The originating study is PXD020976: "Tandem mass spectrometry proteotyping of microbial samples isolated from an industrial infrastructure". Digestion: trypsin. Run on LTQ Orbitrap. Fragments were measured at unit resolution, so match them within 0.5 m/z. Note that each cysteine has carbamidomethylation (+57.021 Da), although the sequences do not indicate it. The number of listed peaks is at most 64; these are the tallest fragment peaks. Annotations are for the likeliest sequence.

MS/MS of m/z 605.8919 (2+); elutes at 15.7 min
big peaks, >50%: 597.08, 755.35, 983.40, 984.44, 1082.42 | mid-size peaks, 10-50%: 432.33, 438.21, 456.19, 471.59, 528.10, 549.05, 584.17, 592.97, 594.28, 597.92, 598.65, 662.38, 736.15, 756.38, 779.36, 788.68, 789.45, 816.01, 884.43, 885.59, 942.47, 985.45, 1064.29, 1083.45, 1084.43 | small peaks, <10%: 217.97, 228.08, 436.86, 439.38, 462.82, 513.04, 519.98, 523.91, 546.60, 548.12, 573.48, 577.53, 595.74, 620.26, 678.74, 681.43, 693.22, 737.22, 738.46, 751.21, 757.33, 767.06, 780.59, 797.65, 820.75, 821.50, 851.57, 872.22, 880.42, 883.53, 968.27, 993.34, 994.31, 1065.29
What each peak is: 983.40 = y(9), 1082.42 = y(10), 597.08 = parent-H2O²⁺, 755.35 = y(7), 984.44 = y(9) 13C, 1083.45 = y(10) 13C, 884.43 = y(8), 756.38 = y(7) 13C, 885.59 = y(8) 13C, 456.19 = b(4), 438.21 = b(4)-H2O, 779.36 = b(7), 217.97 = y(2), 228.08 = b(2), 880.42 = b(8)
Sequences that fit:
1) KVVEPLITLAK - near certain
Elemental formula: C57H103N13O15
Mass error: -0.3 ppm
Matched intensity: 53%
Backbone bonds with an ion: 7 of 10
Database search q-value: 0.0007
From protein: Large ribosomal subunit protein bL17 (rplQ, B2UEJ2)
Position in protein: 46-56
Precursor neutral mass: 1209.769 Da